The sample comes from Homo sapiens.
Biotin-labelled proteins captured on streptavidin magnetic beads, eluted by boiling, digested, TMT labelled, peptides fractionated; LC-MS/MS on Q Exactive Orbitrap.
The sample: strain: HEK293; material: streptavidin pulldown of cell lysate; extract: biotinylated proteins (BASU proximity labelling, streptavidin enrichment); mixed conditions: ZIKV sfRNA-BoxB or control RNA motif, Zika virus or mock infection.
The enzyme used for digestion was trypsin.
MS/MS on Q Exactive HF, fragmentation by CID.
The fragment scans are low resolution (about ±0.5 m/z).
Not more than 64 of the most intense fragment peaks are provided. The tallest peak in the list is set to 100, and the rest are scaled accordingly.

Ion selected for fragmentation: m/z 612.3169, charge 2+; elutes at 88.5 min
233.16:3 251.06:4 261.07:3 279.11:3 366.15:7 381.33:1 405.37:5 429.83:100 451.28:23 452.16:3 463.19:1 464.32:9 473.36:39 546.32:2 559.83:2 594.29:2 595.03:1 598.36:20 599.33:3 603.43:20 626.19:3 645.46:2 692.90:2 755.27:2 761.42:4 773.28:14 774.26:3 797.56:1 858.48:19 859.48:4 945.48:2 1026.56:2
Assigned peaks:
451.28: y(1) +K[+304.2071]
598.36: y(2) +F
761.42: y(3) +Y
858.48: y(4) +P
429.83: y(4)(2+)
945.48: y(5) +S
473.36: y(5)(2+)
279.11: b(2) +DY
366.15: b(3) +S
463.19: b(4) +P
626.19: b(5) +Y
773.28: b(6) +F
464.32: y(5)-H2O(2+)
261.07: b(2)-H2O
755.27: b(6)-H2O
251.06: a(2)
603.43: parent-H2O(2+)
452.16: y(1) iso1
599.33: y(2) iso1
774.26: b(6) iso1
859.48: y(4) iso1
Proposed sequence: DYSPYFK[+304.2071]
Confidence in the match: high
Modified residues: a TMTpro tag on K7 | Calculated monoisotopic mass: 1222.6195 Da | Share of listed intensity explained: 93%